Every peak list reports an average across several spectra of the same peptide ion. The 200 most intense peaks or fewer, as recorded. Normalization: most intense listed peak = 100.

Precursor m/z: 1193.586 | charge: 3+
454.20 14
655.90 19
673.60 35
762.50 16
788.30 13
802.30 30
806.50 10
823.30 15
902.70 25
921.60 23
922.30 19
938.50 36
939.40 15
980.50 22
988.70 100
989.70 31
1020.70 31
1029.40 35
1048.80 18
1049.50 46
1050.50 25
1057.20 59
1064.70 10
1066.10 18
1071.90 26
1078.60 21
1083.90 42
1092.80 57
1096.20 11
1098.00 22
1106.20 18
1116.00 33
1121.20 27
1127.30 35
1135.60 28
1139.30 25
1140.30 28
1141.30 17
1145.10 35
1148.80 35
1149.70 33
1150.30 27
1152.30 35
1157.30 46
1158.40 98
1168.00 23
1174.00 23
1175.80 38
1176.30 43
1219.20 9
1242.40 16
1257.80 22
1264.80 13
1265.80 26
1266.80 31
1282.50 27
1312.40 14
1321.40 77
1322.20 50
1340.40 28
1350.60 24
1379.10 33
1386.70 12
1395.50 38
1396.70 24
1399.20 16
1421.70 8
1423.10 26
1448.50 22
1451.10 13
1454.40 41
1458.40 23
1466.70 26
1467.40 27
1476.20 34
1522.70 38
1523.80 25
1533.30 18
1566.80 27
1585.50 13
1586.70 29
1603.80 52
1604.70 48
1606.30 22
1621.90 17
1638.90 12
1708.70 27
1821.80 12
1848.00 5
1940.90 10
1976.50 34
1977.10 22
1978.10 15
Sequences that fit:
1. SLEANNGHDGTWIAHPGLADTAMAVFNDILGSRK: secure
Modified residues: none
Molecular formula: C155H240N46O50S
Explained intensity: 45%
Backbone bonds with an ion: 20 of 33
From protein: Malate synthase A (aceB, P08997)
Position in protein: 354-387
Taxon: Escherichia coli
Stretches of unproven order: S1-L2, E3-N6, G7-H8, G10-T11, P16-D20, M23-A24, G31-S32
Peak annotations: 673.60: y(6) | 788.30: y(7) | 902.70: y(8) | 1049.50: y(9) | 1148.80: y(10) | 1350.60: y(12) | 1421.70: y(13) | 1522.70: y(14) | 988.70: y(19) 2+ | 1057.20: y(20) 2+ | 1092.80: y(21) 2+ | 1242.40: y(23) 2+ | 1321.40: y(25) 2+ | 1379.10: y(26) 2+ | 1476.20: y(28) 2+ | 1127.30: y(32) 3+ | 823.30: b(8) | 938.50: b(9) | 1282.50: b(12) | 1466.70: b(14) | 1603.80: b(15) | 802.30: b(15) 2+ | 1029.40: b(20) 2+ | 1265.80: b(25) 2+ | 1566.80: b(30) 2+ | 1638.90: b(32) 2+ | 1145.10: b(33) 3+ | 1140.30: y(22)-H2O 2+ | 1312.40: y(25)-H2O 2+ | 806.50: b(8)-NH3 | 1106.20: b(22)-H2O 2+ | 1708.70: y(16) or b(33)-NH3 2+ | 939.40: b(9) M+1 | 1050.50: y(9) M+1 | 1523.80: y(14) M+1 | 1604.70: b(15) M+1

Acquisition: Source organism: Escherichia coli. Fragmentation was done with CID. Low-resolution MS/MS; allow 0.5 m/z on fragment masses.